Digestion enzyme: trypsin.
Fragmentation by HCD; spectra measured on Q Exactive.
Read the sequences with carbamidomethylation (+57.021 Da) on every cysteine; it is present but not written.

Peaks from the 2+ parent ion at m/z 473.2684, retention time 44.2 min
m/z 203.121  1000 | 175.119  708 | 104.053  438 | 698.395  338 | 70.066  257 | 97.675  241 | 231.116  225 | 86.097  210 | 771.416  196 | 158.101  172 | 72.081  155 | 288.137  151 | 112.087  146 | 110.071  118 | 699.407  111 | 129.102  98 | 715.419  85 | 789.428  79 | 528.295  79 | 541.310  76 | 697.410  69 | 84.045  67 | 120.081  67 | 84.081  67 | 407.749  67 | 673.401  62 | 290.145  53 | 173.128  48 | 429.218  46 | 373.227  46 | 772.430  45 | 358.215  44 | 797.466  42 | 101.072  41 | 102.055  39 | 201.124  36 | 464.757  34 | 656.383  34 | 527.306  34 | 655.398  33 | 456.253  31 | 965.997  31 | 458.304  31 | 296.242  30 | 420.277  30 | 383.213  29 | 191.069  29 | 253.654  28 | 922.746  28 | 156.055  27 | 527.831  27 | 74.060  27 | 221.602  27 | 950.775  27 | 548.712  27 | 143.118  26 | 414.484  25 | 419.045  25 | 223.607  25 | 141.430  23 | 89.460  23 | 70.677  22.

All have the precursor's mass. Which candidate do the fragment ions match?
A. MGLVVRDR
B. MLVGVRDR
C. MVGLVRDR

Choice C, MVGLVRDR. Count the b and y ions that match: 5 for A, 5 for B and 9 for C.

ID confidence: 95%
Assignments:
  175.12 y(1)+
  290.15 y(2)+
  715.42 y(6)+
  358.22 y(6)++
  407.75 y(7)++
  231.12 b(2)+
  288.14 b(3)+
  656.38 b(6)+
  771.42 b(7)+
  429.22 y(3)-NH3+
  527.31 y(4)-H2O+
  528.30 y(4)-NH3+
  697.41 y(6)-H2O+
  698.40 y(6)-NH3+
  797.47 y(7)-NH3+
  383.21 b(4)-H2O+
  203.12 a(2)+
  464.76 precursor-NH3++
  72.08 imm(V)
  86.10 imm(L/I)
  104.05 imm(M)
  112.09 imm(R-NH3)